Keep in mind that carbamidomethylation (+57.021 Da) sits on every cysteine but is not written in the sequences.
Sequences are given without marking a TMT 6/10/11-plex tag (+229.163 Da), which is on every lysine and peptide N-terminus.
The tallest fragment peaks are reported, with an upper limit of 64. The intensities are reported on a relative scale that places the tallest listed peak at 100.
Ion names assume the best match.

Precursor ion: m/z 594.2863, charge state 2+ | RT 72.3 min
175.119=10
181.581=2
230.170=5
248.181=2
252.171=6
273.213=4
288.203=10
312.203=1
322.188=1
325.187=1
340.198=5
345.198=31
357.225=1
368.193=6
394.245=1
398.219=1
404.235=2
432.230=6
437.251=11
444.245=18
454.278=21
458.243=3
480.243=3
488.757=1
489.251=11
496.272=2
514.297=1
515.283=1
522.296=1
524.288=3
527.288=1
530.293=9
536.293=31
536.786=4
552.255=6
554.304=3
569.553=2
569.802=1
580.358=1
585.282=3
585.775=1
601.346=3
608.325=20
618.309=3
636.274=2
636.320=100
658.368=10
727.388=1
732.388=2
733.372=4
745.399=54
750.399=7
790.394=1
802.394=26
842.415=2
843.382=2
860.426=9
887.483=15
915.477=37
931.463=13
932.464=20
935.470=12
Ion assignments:
y1: 175.119
y2: 288.203
y4: 552.255
y7: 843.382
b1: 345.198
b2: 432.230
b3: 489.251
b4: 636.320
b5: 733.372
y3-H3PO4: 357.225
y4-H3PO4: 454.278
y5-H3PO4: 601.346
y6-H3PO4: 658.368
y7-H3PO4: 745.399
b4-H2O: 618.309
b6-H3PO4: 802.394
b7-H3PO4: 915.477
a2: 404.235
a4: 608.325
prec-H2O²⁺: 585.282
prec-NH3²⁺: 585.775
tag ion: 230.170
Assignment: DSGFPS[+79.9663]IR (prob. 99%)
Elemental formula: C46[13C]4H80N12[15N]O18P; Mass error: -0.5 ppm; Intensity explained: 63%; From protein: Inner membrane complex protein 1g, putative (PF3D7_0525800, Q8I3K7); Protein positions: 276-283; Organism: Plasmodium falciparum; Neutral mass: 1186.558 Da; Order not shown by the fragments: none

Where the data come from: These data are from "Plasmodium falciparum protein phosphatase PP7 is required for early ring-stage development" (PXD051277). Biological source: Plasmodium falciparum 3D7. Recorded for this sample: strain: 3D7 DiCre PP7-HA:loxP; material: schizonts (saponin-lysed parasite pellet); medium: RPMI 1640 with Albumax II in human erythrocytes; extract: SMOAC phosphopeptide enrichment, basic reversed-phase fractionation; tmt channels: vehicle (DMSO) vs rapamycin-induced PP7 disruption, 5 each; fraction: fraction 4. Digestion of the proteins employed trypsin. For these measurements the instrument was Orbitrap Eclipse and fragmentation was done by CID.